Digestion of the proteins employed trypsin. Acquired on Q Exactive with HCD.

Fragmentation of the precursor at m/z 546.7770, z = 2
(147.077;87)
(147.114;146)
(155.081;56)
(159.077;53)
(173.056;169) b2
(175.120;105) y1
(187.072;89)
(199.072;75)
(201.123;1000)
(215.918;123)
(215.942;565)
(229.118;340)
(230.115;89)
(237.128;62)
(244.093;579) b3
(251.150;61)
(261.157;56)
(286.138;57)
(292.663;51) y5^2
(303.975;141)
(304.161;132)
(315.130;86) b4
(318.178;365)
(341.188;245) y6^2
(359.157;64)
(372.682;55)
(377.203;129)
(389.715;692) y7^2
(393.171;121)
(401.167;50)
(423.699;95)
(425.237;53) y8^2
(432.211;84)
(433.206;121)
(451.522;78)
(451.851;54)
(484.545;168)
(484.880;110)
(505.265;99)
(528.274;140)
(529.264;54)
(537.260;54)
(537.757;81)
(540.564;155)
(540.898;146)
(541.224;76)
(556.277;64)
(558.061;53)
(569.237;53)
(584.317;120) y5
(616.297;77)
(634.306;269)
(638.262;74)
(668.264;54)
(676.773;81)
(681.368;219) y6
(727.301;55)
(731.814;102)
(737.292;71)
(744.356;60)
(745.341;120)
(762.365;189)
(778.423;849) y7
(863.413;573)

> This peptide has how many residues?
Peptide length = 11 residues.

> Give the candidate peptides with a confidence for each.
DGAAPPPQSPR
Match confidence: 0.99